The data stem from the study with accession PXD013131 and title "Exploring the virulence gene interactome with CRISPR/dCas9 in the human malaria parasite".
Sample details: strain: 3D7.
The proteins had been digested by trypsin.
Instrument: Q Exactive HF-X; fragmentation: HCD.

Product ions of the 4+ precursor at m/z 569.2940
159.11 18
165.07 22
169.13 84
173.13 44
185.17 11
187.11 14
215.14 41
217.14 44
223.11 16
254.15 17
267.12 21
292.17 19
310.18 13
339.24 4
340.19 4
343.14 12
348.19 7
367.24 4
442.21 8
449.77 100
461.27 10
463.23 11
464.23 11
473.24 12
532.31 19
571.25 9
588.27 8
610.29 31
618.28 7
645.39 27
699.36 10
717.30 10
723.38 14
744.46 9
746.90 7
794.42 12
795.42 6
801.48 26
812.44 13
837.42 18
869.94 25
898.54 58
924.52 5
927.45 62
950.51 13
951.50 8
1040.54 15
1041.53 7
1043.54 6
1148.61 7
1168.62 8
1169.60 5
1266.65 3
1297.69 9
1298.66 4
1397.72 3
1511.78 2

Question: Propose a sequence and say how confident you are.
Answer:
- LMYKPMNVEKLPLEDYYK [0.99]

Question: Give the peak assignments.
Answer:
  927.45 y7
  217.14 a2
  869.94 y14(2+)
  292.17 y2-H2O
  1040.54 y8
  310.18 y2
  343.14 int. PMN
  473.24 y3
  464.23 y7(2+)
  717.30 y5
  699.36 int. PMNVEK
  571.25 int. PMNVE
  1297.69 y10
  588.27 y4
  1168.62 y9
  442.21 int. PMNV
  618.28 int. PLEDY
  746.90 y12-H2O(2+)
  339.24 int. KLP
  340.19 int. PLE

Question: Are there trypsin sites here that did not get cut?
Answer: 1 skipped, after K10.

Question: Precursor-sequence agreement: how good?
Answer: Error in ppm: -0.3 (calculated m/z 569.2942).